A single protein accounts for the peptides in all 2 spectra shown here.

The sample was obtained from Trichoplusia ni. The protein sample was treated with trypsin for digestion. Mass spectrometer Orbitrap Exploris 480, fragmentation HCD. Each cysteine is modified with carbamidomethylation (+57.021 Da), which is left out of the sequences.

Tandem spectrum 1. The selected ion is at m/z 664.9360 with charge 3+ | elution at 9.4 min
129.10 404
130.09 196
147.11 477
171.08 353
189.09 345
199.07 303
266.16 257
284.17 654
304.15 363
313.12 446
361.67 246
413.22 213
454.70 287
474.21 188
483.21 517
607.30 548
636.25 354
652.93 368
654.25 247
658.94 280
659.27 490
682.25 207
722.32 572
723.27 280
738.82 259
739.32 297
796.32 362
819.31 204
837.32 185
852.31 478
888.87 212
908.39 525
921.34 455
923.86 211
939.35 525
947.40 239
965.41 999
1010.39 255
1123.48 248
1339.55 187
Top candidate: ESNADHSESAGGEDGHEHK
Estimated probability: 0.99
Fragment assignments: y1-H2O at 129.10; y1-NH3 at 130.09; y1 at 147.11; a2 at 189.09; b2-H2O at 199.07; y2-H2O at 266.16; y2 at 284.17; y5²⁺ at 304.15; b3-H2O at 313.12; y6²⁺ at 361.67; y3 at 413.22; y8²⁺ at 454.70; y9-H2O²⁺ at 474.21; y9²⁺ at 483.21; y5 at 607.30; b13²⁺ at 636.25; b6 at 654.25; prec-H2O³⁺ at 658.94; prec-NH3³⁺ at 659.27; y6 at 722.32; b7-H2O at 723.27; y14²⁺ at 738.82; y14²⁺ 13C at 739.32; y15²⁺ at 796.32; b8-H2O at 852.31; y17²⁺ at 888.87; y8 at 908.39; b9-H2O at 939.35; y9-H2O at 947.40; y9 at 965.41; b10-H2O at 1010.39; y11 at 1123.48; y13 at 1339.55

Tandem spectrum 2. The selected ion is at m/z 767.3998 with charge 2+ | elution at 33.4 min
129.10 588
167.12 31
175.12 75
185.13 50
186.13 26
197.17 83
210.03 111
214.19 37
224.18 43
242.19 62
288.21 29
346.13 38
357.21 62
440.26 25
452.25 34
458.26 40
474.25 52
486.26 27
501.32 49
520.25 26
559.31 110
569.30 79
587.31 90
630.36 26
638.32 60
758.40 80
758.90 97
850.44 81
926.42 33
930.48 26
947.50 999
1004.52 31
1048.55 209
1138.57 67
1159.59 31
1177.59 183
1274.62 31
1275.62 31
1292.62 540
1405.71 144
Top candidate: KIDETPGYENVIR
Estimated probability: 0.99
Fragment assignments: y1 at 175.12; a2 at 214.19; b2-H2O at 224.18; b2 at 242.19; y2 at 288.21; int(DET) at 346.13; b3 at 357.21; a4 at 458.26; y8²⁺ at 474.25; b4 at 486.26; y4 at 501.32; a5 at 559.31; b5-H2O at 569.30; b5 at 587.31; y5 at 630.36; prec-H2O²⁺ at 758.40; prec-NH3²⁺ at 758.90; y7 at 850.44; y8-NH3 at 930.48; y8 at 947.50; y9 at 1048.55; y10-H2O at 1159.59; y10 at 1177.59; y11-H2O at 1274.62; y11-H2O 13C at 1275.62; y11 at 1292.62; y12 at 1405.71

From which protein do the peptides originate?
Cyclin-T-like (LOC113504303, A0A7E5WQB7).

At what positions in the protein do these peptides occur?
KIDETPGYENVIR (573-585), ESNADHSESAGGEDGHEHK (645-663).

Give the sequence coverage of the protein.
Sequence coverage is 4% (32 of 804 residues).